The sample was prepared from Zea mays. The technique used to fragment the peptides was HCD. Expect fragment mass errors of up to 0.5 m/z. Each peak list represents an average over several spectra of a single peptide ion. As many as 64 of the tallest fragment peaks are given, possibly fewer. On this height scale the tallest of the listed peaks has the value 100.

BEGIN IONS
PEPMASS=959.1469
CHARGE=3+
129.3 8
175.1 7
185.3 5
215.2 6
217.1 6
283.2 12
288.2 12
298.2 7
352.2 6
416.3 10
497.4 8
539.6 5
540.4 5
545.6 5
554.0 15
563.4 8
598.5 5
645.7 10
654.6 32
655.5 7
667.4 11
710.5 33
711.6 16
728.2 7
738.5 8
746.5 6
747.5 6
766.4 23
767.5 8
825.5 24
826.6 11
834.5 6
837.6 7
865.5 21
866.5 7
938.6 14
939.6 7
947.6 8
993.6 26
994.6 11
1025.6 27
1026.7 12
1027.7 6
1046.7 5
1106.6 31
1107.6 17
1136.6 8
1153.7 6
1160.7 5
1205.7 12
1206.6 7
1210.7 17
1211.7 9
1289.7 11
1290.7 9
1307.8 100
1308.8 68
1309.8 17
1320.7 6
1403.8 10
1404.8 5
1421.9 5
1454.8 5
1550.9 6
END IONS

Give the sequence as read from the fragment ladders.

Precursor m/z = 959.1469, charge = 3+, neutral mass = 2874.419 Da.

Series: y; read from: C-terminus; start: water plus a proton (19.018):
y1 175.1: +156.1 = R
y2 288.2: +113.1 = L/I
y? 416.3: +128.1 = a gap, perhaps K/Q, or A + G
y? 563.4: +147.1 = F
y? 710.5: +147.1 = F
y? 825.5: +115.0 = D
y? 938.6: +113.1 = L/I
y? 1025.6: +87.0 = S
y? 1153.7: +128.1 = K/Q
y? 1210.7: +57.0 = G
y? 1307.8: +97.1 = P
y? 1454.8: +147.0 = F
Final y -> MH+: 1420.6 = a gap that this step does not resolve

b ladder, starting at 1.007 for a proton, read from the N-terminus:
b? 667.4: +666.4 = a gap that this step does not resolve
b? 766.4: +99.0 = V
b? 865.5: +99.1 = V
b? 993.6: +128.1 = K/Q
b? 1106.6: +113.0 = L/I
b? 1205.7: +99.1 = V
b? 1320.7: +115.0 = D
b? 1421.9: +101.2 = T

So far the sequence reads [666.4]VV(K/Q)LVDTFPG(K/Q)SLDFF[128.1]LR, with masses in place of the unread parts. L is written for L/I.

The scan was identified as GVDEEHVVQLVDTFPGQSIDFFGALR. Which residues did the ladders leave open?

GVDEEH accounts for the 666.4 gap (calc. 666.261).
GA accounts for the 128.1 gap (calc. 128.059).
Whole peptide: calculated 2874.419 Da, measured 2874.419.

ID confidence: high
Peak annotations: y(1) = 175.1; y(2) = 288.2; y(4) = 416.3; y(5) = 563.4; y(6) = 710.5; y(7) = 825.5; y(8) = 938.6; y(9) = 1025.6; y(10) = 1153.7; y(11) = 1210.7; y(12) = 1307.8; y(12)++ = 654.6; y(13) = 1454.8; y(13)++ = 728.2; b(6) = 667.4; b(7) = 766.4; b(8) = 865.5; b(9) = 993.6; b(9)++ = 497.4; b(10) = 1106.6; b(10)++ = 554.0; b(11) = 1205.7; b(12) = 1320.7; b(13) = 1421.9; y(10)-NH3 = 1136.6; y(12)-H2O = 1289.7; y(19)-H2O++ = 1046.7; b(13)-H2O = 1403.8; b(14)-H2O = 1550.9; a(2) = 129.3; a(7) = 738.5; b(7) isotope = 767.5; y(7) isotope = 826.6; b(8) isotope = 866.5; y(8) isotope = 939.6; b(9) isotope = 994.6; y(9) isotope = 1026.7; b(10) isotope = 1107.6; b(11) isotope = 1206.6; y(11) isotope = 1211.7; y(12) isotope = 1308.8